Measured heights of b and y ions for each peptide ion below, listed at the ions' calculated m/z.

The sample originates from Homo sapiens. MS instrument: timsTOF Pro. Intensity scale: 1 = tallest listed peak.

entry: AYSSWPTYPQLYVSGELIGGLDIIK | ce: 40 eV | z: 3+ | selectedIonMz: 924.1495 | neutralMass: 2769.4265
#m/z (Th);RelativeIntensity;annotation
1088.599;1.000;y_20(2+)
908.017;0.758;y_17(2+)
828.519;0.625;y_8
1127.667;0.602;y_11
956.415;0.586;b_8
715.435;0.547;y_7
595.251;0.508;b_5
692.304;0.414;b_6
488.308;0.375;y_4
658.413;0.320;y_6
1040.072;0.148;y_19(2+)
//

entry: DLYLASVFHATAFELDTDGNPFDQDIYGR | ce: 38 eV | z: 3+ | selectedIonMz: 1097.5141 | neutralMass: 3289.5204
#m/z (Th);RelativeIntensity;annotation
863.389;1.000;y_15(2+)
1091.010;0.801;b_20(2+)
698.810;0.741;y_12(2+)
612.786;0.735;y_10(2+)
555.764;0.687;y_9(2+)
392.182;0.681;b_3
1213.071;0.657;b_22(2+)
897.441;0.639;b_16(2+)
866.400;0.554;y_7
508.288;0.542;y_4
641.297;0.524;y_11(2+)
806.847;0.524;y_14(2+)
1289.652;0.512;b_12
1497.661;0.494;y_13
783.385;0.488;b_14(2+)
1005.478;0.488;b_18(2+)
1436.721;0.488;b_13
505.266;0.470;b_4
927.911;0.458;y_16(2+)
1001.445;0.452;y_17(2+)
663.335;0.434;b_6
1110.521;0.422;y_9
395.204;0.398;y_3
1033.989;0.398;b_19(2+)
576.303;0.392;b_5
1191.535;0.367;y_21(2+)
749.334;0.349;y_13(2+)
623.315;0.343;y_5
1224.564;0.337;y_10
1314.604;0.253;y_23(2+)
1281.586;0.241;y_11
1334.614;0.217;b_24(2+)
1218.615;0.163;b_11
751.373;0.139;y_6
1013.469;0.126;y_8
//

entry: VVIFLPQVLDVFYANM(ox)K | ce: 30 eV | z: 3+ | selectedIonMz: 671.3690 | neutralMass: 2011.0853
#m/z (Th);RelativeIntensity;annotation
312.228;1.000;b_3
459.297;0.845;b_4
896.560;0.604;b_8
408.191;0.582;y_3
479.228;0.582;y_4
642.292;0.582;y_5
789.360;0.574;y_6
294.148;0.520;y_2
888.428;0.520;y_7
797.492;0.442;b_7
1003.455;0.426;y_8
1440.719;0.380;y_12
669.433;0.341;b_6
//

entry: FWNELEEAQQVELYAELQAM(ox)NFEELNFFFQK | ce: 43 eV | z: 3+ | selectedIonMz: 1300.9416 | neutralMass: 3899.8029
#m/z (Th);RelativeIntensity;annotation
448.198;1.000;b_3
1143.033;0.932;y_18(2+)
904.919;0.774;y_14(2+)
1019.447;0.651;b_8
275.171;0.582;y_2
830.420;0.555;y_6
569.308;0.514;y_4
819.367;0.473;b_6
422.240;0.363;y_3
943.504;0.336;y_7
961.461;0.212;y_15(2+)
1275.564;0.178;b_10
716.377;0.151;y_5
1377.660;0.144;y_22(2+)
//

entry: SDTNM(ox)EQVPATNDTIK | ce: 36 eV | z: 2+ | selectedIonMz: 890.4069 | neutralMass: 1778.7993
#m/z (Th);RelativeIntensity;annotation
691.362;1.000;y_6
859.452;0.712;y_8
958.520;0.602;y_9
476.271;0.576;y_4
921.362;0.356;b_8
822.293;0.102;b_7
//

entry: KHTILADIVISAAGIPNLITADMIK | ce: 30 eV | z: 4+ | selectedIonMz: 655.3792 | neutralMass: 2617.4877
#m/z (Th);RelativeIntensity;annotation
390.224;1.000;b_7(2+)
577.301;0.503;y_5
779.441;0.422;b_7
678.349;0.358;y_6
892.525;0.266;b_8
1115.613;0.150;y_10
991.594;0.127;b_9
//

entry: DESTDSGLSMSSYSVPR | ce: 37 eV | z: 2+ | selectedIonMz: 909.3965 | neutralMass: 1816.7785
#m/z (Th);RelativeIntensity;annotation
458.272;1.000;y_4
892.353;0.850;b_9
371.240;0.418;y_3
433.157;0.418;b_4
621.336;0.377;y_5
272.172;0.350;y_2
708.367;0.350;y_6
805.321;0.345;b_8
1126.556;0.345;y_10
1270.610;0.336;y_12
635.216;0.300;b_6
926.440;0.286;y_8
1013.472;0.282;y_9
548.183;0.227;b_5
1183.578;0.209;y_11
795.400;0.191;y_7
1110.426;0.146;b_11
1023.394;0.114;b_10
692.237;0.105;b_7
//

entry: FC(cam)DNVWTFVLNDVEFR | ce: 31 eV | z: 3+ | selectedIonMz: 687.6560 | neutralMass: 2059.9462
#m/z (Th);RelativeIntensity;annotation
451.230;1.000;y_3
665.325;0.989;y_5
892.452;0.966;y_7
779.368;0.898;y_6
991.521;0.898;y_8
550.298;0.807;y_4
537.176;0.795;b_4
1070.440;0.739;b_8
822.324;0.705;b_6
636.245;0.318;b_5
//

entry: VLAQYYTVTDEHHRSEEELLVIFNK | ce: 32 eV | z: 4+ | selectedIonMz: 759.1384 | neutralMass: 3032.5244
#m/z (Th);RelativeIntensity;annotation
875.965;1.000;y_14(2+)
261.156;0.906;y_2
733.461;0.868;y_6
1094.501;0.729;b_18(2+)
1098.058;0.635;y_18(2+)
620.377;0.610;y_5
412.255;0.591;b_4
807.436;0.503;y_13(2+)
998.000;0.453;y_16(2+)
284.197;0.390;b_3
738.382;0.390;b_6
846.545;0.308;y_7
213.160;0.283;b_2
//

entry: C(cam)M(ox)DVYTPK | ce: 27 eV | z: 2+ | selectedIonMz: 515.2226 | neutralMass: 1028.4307
#m/z (Th);RelativeIntensity;annotation
244.166;1.000;y_2
522.169;0.826;b_4
685.232;0.646;b_5
722.372;0.576;y_6
345.213;0.569;y_3
423.100;0.528;b_3
508.277;0.479;y_4
786.280;0.438;b_6
883.332;0.306;b_7
607.345;0.299;y_5
869.407;0.257;y_7
//

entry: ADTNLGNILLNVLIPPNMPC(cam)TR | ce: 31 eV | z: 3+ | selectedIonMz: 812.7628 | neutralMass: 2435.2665
#m/z (Th);RelativeIntensity;annotation
972.439;1.000;y_8
288.119;0.788;b_3
486.723;0.697;y_8(2+)
1351.758;0.491;b_13
1238.674;0.485;b_12
1139.605;0.467;b_11
912.479;0.430;b_9
515.246;0.412;b_5
799.394;0.297;b_8
1085.523;0.249;y_9
875.386;0.236;y_7
686.310;0.079;b_7
//

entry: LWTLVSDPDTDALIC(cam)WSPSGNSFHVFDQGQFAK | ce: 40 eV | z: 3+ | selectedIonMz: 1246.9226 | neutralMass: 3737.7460
#m/z (Th);RelativeIntensity;annotation
401.218;1.000;b_3
1243.584;0.762;b_11
815.430;0.639;b_7
1248.592;0.623;y_22(2+)
1462.669;0.606;y_26(2+)
613.371;0.558;b_5
1156.531;0.549;y_20(2+)
700.403;0.484;b_6
1410.680;0.221;y_12
//